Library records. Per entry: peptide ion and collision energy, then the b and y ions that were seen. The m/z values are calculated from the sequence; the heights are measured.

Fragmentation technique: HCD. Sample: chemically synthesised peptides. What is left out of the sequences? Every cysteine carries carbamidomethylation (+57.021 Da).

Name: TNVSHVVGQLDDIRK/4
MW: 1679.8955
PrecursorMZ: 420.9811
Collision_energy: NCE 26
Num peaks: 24
147.113 10 y1
208.653 26 y3++
216.098 50 b2
266.166 26 y4++
270.132 3 b5++
303.214 13 y2
323.680 14 y5++
380.222 26 y6++
416.298 51 y3
427.242 41 y11+++
456.253 73 y12+++
472.762 60 y8++
489.276 70 y13+++
522.296 81 y9++
527.290 38 y14+++
531.325 44 y4
539.257 9 b5
571.830 33 y10++
640.359 19 y11++
646.352 100 y5
683.875 45 y12++
759.436 47 y6
944.516 14 y8
1043.584 8 y9

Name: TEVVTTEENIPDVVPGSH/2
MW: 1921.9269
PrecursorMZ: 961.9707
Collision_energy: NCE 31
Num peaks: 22
156.077 13 y1
231.098 32 b2
243.109 3 y2
300.130 3 y3
330.166 30 b3
397.183 100 y4
429.234 7 b4
496.251 14 y5
530.282 4 b5
595.320 5 y6
760.372 1 b7
807.400 36 y8
889.415 1 b8
920.484 3 y9
1003.458 2 b9
1034.526 3 y10
1116.542 7 b10
1163.569 4 y11
1292.612 3 y12
1393.659 5 y13
1494.707 6 y14
1593.776 1 y15

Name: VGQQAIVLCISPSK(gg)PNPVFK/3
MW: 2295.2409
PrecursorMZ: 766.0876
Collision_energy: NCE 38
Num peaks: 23
147.113 29 y1
157.097 32 b2
197.128 18 y3++
285.156 55 b3
294.181 33 y2
351.203 43 y6++
413.214 21 b4
484.251 39 b5
490.302 11 y4
597.336 46 b6
604.345 100 y5
696.404 24 b7
701.398 15 y6
798.432 8 b14++
809.488 9 b8
943.536 18 y7
969.519 6 b9
1030.568 14 y8
1127.621 78 y9
1214.653 58 y10
1327.737 17 y11
1487.767 16 y12
1600.852 9 y13

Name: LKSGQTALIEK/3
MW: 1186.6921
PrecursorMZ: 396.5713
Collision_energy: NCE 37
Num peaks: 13
147.113 80 y1
242.186 23 b2
251.665 2 y4++
276.155 100 y2
329.218 8 b3
386.240 3 b4
389.239 72 y3
502.324 54 y4
514.298 6 b5
573.361 22 y5
615.346 5 b6
674.408 8 y6
686.383 6 b7

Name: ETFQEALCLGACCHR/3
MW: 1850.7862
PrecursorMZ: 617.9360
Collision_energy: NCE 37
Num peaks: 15
175.119 20 y1
231.098 8 b2
312.178 5 y2
380.652 11 y6++
437.195 10 y7++
472.209 9 y3
517.210 15 y8++
573.752 4 y9++
632.239 20 y4
703.276 17 y5
760.298 100 y6
873.382 47 y7
1033.412 42 y8
1146.496 13 y9
1217.534 3 y10

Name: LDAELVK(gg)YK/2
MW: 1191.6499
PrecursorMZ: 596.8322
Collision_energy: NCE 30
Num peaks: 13
147.113 21 y1
229.118 96 b2
300.155 38 b3
310.176 30 y2
429.198 50 b4
540.290 6 y8++
542.282 11 b5
552.314 100 y3
651.382 92 y4
764.466 92 y5
893.509 46 y6
964.546 77 y7
1079.573 51 y8

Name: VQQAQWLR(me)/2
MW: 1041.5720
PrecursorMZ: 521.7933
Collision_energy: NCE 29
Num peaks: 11
189.135 8 y1
228.134 33 b2
302.219 7 y2
356.193 6 b3
427.230 2 b4
472.259 4 y7++
488.298 17 y3
616.357 16 y4
687.394 37 y5
815.452 100 y6
943.511 3 y7

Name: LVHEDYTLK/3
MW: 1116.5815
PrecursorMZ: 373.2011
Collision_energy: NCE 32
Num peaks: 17
147.113 94 y1
181.126 1 y3++
213.160 3 b2
260.197 44 y2
297.648 6 b5++
350.219 20 b3
361.245 29 y3
453.222 100 y7++
479.261 6 b4
502.756 10 y8++
524.308 21 y4
594.288 22 b5
639.335 13 y5
757.352 5 b6
768.377 50 y6
858.399 3 b7
905.436 6 y7

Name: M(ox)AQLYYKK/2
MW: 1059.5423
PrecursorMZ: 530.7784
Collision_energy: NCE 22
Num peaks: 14
147.113 74 y1
219.080 56 b2
275.208 33 y2
347.138 60 b3
421.742 13 y6++
438.271 36 y3
460.222 39 b4
601.334 61 y4
623.286 36 b5
714.419 72 y5
786.349 41 b6
842.477 100 y6
913.514 29 y7
914.444 22 b7

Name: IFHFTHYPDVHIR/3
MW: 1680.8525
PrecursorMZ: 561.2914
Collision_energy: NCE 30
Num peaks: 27
175.119 8 y1
213.135 2 y3++
261.160 5 b2
262.669 4 y4++
288.203 1 y2
368.709 49 y6++
392.200 15 b6++
398.219 14 b3
425.262 10 y3
450.240 9 y7++
473.732 10 b7++
518.770 7 y8++
524.330 27 y4
545.287 4 b4
569.294 6 y9++
579.772 2 b9++
639.357 15 y5
642.828 12 y10++
646.335 4 b5
711.357 30 y11++
736.410 100 y6
783.394 17 b6
784.891 11 y12++
899.473 15 y7
946.457 5 b7
1036.532 4 y8
1137.580 8 y9

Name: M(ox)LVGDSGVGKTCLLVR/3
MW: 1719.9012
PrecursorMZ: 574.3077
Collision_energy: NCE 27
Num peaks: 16
175.119 3 y1
261.127 20 b2
274.187 2 y2
360.195 19 b3
473.779 5 y8++
500.355 2 y4
523.313 3 y9++
551.824 6 y10++
595.340 20 y11++
652.853 7 y12++
660.386 3 y5
681.364 90 y13++
730.898 100 y14++
761.434 8 y6
787.440 13 y15++
946.550 7 y8